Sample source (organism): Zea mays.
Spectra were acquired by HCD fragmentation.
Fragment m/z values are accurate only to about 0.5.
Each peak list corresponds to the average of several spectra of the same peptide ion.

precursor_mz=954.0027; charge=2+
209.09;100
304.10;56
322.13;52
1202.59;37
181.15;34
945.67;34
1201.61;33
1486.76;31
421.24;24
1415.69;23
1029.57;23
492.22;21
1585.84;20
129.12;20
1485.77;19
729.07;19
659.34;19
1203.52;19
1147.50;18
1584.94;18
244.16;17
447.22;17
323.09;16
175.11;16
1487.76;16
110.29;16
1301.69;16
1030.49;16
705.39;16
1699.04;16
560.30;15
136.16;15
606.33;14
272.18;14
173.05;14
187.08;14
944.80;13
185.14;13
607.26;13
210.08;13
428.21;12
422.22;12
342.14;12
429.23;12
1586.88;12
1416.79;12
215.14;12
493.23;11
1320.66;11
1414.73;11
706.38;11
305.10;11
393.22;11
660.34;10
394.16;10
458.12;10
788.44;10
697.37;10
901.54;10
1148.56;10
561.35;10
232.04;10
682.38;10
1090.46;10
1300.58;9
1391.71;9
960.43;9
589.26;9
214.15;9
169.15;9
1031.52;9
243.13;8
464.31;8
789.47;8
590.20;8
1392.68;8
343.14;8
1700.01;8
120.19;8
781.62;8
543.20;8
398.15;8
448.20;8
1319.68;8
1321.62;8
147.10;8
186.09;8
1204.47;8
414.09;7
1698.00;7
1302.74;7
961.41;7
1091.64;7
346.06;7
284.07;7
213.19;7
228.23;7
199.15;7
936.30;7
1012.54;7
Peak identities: b2 209.09; b3-H2O 304.10; b3 322.13; a2 181.15; y11 1201.61; y14 1486.76; b4 421.24; y13 1415.69; y9 1029.57; b5 492.22; y15 1585.84; y6 659.34; y4 447.22; y1 175.11; y14 isotope 1487.76; y9 isotope 1030.49; y16 1699.04; y5 560.30; y15 isotope 1586.88; y13 isotope 1416.79; y2-NH3 215.14; b7 706.38; a4 393.22; y6 isotope 660.34; y7 788.44; y8 901.54; y2 232.04; y12 1300.58; b6-H2O 589.26; y2-H2O 214.15; a5 464.31; y16 isotope 1700.01; b15 2+ 781.62; y5-NH3 543.20; a13 1319.68; y3 346.06; y9-NH3 1012.54
Shortlist: {"HAIVAN(deam)VGDQLEVITNGR": "moderate", "HAIVANVGDQ(deam)LEVITNGR": "very weak"}